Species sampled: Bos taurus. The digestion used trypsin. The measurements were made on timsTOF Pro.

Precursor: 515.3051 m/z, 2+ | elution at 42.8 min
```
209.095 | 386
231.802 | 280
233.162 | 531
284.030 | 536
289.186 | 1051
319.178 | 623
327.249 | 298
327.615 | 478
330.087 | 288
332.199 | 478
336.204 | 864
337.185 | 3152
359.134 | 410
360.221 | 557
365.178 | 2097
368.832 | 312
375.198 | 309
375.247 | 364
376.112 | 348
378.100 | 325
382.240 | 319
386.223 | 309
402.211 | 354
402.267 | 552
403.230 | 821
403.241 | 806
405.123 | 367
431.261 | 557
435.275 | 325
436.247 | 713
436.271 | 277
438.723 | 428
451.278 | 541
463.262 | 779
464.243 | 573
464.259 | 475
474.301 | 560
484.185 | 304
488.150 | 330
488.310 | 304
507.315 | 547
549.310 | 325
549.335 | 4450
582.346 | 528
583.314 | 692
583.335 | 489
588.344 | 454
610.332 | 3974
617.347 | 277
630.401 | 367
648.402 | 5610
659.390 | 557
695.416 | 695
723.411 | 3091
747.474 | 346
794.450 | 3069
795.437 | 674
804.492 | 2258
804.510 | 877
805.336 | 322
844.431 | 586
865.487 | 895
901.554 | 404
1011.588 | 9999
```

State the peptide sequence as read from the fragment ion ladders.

Neutral mass 1028.596 Da (precursor m/z 515.3051, 2+).

Stepping through the y ions from the C-terminus, beginning from water plus a proton (19.018):
y? 289.186: +270.168 = a stretch that the mass alone does not identify
y? 402.267: +113.081 = L/I
y? 549.335: +147.068 = F
y? 648.402: +99.067 = V
y? 747.474: +99.072 = V
y? 804.492: +57.018 = G
y? 901.554: +97.062 = P
From: last y ion; to: whole peptide (MH+); difference: 128.05 = Q

So far the sequence reads QPGVVFL[gap 270.168], with masses in place of the unread parts. L is written for L/I.

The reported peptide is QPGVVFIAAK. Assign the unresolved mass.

Gap 270.168 -> AAK (270.169)
The whole peptide comes to 1028.602 Da, against 1028.596 measured.

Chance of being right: 0.99
Peak labels: b2-NH3 = 209.095, y3 = 289.186, b4-NH3 = 365.178, y4 = 402.267, int GVVF = 403.230, int VFIA = 431.261, y9²⁺ = 451.278, b5-H2O = 463.262, b5-NH3 = 464.243, y5 = 549.335, b6-H2O = 610.332, y6 = 648.402, b7-H2O = 723.411, y7 = 747.474, b8-H2O = 794.450, b8-NH3 = 795.437, y8 = 804.492, b9-H2O = 865.487, y9 = 901.554